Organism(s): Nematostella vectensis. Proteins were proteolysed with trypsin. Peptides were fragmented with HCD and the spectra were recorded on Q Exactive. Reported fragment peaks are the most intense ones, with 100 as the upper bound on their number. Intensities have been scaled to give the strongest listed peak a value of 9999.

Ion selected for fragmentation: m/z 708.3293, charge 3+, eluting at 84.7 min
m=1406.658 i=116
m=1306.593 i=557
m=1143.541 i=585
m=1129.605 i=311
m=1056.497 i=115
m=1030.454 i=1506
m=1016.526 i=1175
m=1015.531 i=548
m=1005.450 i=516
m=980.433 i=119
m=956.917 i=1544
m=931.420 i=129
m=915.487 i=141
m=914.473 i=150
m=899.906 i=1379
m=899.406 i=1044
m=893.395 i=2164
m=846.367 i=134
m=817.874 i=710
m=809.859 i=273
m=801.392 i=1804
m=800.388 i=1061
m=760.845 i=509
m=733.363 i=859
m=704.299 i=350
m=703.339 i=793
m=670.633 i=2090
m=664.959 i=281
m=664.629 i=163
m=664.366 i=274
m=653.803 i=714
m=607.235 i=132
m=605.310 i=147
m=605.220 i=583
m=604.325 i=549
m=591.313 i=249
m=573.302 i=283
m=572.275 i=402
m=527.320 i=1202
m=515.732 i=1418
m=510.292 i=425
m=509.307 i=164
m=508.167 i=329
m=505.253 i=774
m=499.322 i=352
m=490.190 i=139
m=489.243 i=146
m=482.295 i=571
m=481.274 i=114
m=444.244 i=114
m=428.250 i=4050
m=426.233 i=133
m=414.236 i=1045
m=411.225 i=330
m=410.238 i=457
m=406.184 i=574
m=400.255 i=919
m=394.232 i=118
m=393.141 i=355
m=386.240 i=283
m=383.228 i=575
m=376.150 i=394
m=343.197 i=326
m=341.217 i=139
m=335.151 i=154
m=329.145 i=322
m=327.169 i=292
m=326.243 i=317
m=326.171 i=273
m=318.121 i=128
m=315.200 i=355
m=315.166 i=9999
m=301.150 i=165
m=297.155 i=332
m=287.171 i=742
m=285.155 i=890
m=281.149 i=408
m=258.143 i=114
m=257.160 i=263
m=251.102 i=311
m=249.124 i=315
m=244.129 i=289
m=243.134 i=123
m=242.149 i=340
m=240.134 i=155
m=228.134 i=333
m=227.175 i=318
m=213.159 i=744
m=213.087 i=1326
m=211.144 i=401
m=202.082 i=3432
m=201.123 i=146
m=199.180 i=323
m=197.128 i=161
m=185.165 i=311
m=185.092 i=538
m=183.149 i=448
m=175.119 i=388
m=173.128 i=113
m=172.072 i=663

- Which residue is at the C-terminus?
  Arginine [R].

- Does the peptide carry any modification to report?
  Yes, the following: carbamidomethylation on C11 and carbamidomethylation on C16.

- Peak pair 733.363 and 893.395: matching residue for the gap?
  A difference of 160.032 is observed; it matches cysteine (C) with carbamidomethylation, residue mass 160.031.

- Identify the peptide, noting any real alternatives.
    LPDYNDVYLHC(cam)EVVAC(cam)R (0.99)

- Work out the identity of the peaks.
  - 175.119: y1
- 183.149: a2
- 211.144: b2
- 318.121: y2-NH3
- 326.171: b3
- 329.145: internal NDV
- 335.151: y2
- 376.150: internal PDY
- 393.141: internal DYN
- 406.184: y3
- 489.243: b4
- 490.190: internal PDYN
- 505.253: y4
- 508.167: internal DYND
- 515.732: y8++
- 572.275: y9++
- 604.325: y5
- 605.220: internal PDYND
- 653.803: y10++
- 670.633: y16+++
- 703.339: y11++
- 733.363: y6
- 760.845: y12++
- 809.859: b13++
- 817.874: y13++
- 893.395: y7
- 899.406: y14++
- 899.906: y14++ 13C
- 956.917: y15++
- 980.433: b8
- 1005.450: y16++
- 1030.454: y8
- 1143.541: y9
- 1306.593: y10